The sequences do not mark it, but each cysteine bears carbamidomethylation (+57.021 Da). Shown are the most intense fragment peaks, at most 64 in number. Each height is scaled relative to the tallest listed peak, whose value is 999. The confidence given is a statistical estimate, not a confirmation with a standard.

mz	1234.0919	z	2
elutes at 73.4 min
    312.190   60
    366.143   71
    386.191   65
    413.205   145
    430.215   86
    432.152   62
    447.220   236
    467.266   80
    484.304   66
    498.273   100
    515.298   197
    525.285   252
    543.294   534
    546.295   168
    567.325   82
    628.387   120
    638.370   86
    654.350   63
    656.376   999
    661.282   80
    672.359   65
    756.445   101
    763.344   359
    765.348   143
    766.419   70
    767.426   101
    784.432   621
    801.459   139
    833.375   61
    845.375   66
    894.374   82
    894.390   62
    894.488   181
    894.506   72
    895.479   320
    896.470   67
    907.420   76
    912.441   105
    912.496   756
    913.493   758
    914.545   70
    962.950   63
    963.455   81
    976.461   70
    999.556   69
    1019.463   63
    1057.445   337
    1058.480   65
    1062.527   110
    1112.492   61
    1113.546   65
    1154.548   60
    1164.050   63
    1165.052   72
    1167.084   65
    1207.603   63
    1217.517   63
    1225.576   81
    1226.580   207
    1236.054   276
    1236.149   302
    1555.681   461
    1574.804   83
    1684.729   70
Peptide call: AATWLLQQPNTSVYMGCVGQDK - fairly high
Chemical formula: C107H167N29O34S2
Matched intensity: 66%
Bond coverage: 10 of 21
Observed mass: 2466.169 Da
Order not fixed by the main ion series: A1-W4, P9-V13, G16-C17, G19-K22
Fragment annotation:
    312.190   60 (?)
    366.143   71 (?)
    386.191   65 (?)
    413.205   145 (?)
    430.215   86 (b4)
    432.152   62 (?)
    447.220   236 (y4)
    467.266   80 (?)
    484.304   66 (?)
    498.273   100 (?)
    515.298   197 (a5)
    525.285   252 (b5-H2O)
    543.294   534 (b5)
    546.295   168 (y5)
    567.325   82 (?)
    628.387   120 (?)
    638.370   86 (b6-H2O)
    654.350   63 (?)
    656.376   999 (b6)
    661.282   80 (?)
    672.359   65 (?)
    756.445   101 (a7)
    763.344   359 (y7)
    765.348   143 (?)
    766.419   70 (b7-H2O)
    767.426   101 (?)
    784.432   621 (b7)
    801.459   139 (?)
    833.375   61 (y15-H2O 2+)
    845.375   66 (?)
    894.374   82 (y8)
    894.390   62 (?)
    894.488   181 (b8-H2O)
    894.506   72 (?)
    895.479   320 (b8-NH3)
    896.470   67 (?)
    907.420   76 (?)
    912.441   105 (?)
    912.496   756 (b8)
    913.493   758 (b8 M+1)
    914.545   70 (?)
    962.950   63 (y17 2+)
    963.455   81 (y17 2+ M+1)
    976.461   70 (?)
    999.556   69 (?)
    1019.463   63 (?)
    1057.445   337 (y9)
    1058.480   65 (?)
    1062.527   110 (?)
    1112.492   61 (?)
    1113.546   65 (?)
    1154.548   60 (y20-NH3 2+)
    1164.050   63 (?)
    1165.052   72 (?)
    1167.084   65 (?)
    1207.603   63 (b11-NH3)
    1217.517   63 (?)
    1225.576   81 (prec-NH3 2+)
    1226.580   207 (?)
    1236.054   276 (?)
    1236.149   302 (?)
    1555.681   461 (y14)
    1574.804   83 (?)
    1684.729   70 (?)

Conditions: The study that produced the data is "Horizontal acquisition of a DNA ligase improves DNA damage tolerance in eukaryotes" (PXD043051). organism=Adineta vaga. enzyme=trypsin. The experiment used timsTOF Pro as its mass spectrometer.